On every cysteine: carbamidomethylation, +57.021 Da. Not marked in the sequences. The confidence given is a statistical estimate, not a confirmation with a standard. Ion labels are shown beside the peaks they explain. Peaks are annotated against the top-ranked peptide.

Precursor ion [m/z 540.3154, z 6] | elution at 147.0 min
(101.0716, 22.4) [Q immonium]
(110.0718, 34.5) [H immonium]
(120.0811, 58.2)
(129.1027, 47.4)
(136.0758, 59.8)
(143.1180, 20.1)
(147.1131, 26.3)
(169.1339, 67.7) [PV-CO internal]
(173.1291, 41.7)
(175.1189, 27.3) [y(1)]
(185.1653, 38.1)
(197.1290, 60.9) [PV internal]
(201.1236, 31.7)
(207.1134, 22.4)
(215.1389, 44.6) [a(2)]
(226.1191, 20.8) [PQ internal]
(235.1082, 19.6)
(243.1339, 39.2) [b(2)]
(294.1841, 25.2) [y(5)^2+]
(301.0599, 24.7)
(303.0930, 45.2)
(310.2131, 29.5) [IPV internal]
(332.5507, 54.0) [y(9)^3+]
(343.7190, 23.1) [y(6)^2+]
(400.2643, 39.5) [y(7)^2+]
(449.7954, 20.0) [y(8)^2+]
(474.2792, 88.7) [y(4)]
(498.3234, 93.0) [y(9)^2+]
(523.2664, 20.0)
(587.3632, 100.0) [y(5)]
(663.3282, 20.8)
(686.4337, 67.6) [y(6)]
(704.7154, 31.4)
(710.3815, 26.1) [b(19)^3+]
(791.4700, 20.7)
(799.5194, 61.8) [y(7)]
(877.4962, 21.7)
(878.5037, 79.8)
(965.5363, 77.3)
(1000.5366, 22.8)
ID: IEASKNELHNLLDKPQLQGIPVLVLGNKR (fairly confident)
Precursor error: +2.5 ppm
Bond coverage: 9 of 28
Organism: Homo sapiens

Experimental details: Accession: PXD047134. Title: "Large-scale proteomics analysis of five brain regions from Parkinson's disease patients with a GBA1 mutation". Organism: Homo sapiens. Sample details: material: brain tissue; clinical group: idiopathic Parkinson's disease. Cleaved with trypsin. Acquisition: HCD on Q Exactive HF.